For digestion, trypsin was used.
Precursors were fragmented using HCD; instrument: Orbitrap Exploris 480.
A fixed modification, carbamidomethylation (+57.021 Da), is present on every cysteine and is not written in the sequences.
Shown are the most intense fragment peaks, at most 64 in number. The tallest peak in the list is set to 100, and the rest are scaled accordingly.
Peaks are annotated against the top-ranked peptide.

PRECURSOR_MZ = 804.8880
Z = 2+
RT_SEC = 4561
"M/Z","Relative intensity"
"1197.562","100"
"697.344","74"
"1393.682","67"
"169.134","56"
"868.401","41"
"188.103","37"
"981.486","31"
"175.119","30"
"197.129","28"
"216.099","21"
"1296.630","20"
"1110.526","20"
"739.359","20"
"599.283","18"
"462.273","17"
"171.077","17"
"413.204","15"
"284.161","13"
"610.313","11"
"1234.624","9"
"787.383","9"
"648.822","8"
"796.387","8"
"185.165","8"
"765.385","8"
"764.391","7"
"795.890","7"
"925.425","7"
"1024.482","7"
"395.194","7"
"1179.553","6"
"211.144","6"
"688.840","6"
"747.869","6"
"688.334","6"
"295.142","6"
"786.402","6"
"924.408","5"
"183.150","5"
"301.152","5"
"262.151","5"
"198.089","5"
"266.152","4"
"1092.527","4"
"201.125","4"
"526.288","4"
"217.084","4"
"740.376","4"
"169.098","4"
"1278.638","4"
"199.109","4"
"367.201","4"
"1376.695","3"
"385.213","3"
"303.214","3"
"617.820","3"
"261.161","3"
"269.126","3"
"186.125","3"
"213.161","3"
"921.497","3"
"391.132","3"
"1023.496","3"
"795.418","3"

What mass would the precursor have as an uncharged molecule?
1607.761 Da, from (m/z − 1.00728) × 2.

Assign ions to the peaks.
[(175.12, "y1"), (303.21, "y2"), (610.31, "y4"), (739.36, "y5"), (868.40, "y6"), (981.49, "y7"), (1110.53, "y8"), (1197.56, "y9"), (599.28, "y9^2"), (1296.63, "y10"), (648.82, "y10^2"), (1393.68, "y11"), (697.34, "y11^2"), (747.87, "y12^2"), (216.10, "b2"), (1092.53, "y8-H2O"), (1179.55, "y9-H2O"), (688.33, "y11-H2O^2"), (198.09, "b2-H2O"), (295.14, "b3-H2O"), (395.19, "b4-NH3"), (188.10, "a2"), (795.89, "precursor-H2O^2"), (169.13, "internal PV-CO"), (197.13, "internal PV"), (199.11, "internal TP"), (217.08, "internal SE"), (266.15, "internal PVS-H2O"), (284.16, "internal PVS"), (413.20, "internal PVSE"), (526.29, "internal PVSEI"), (688.84, "y11-H2O^2+i"), (796.39, "precursor-H2O^2+i")]

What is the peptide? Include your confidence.
NTPVSEIEECFKR
ID confidence: 99%
Alternative assignments: none close

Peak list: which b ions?
b2.

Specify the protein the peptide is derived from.
V-type proton ATPase subunit F (732987, Q1HPT5), residues 46 to 58.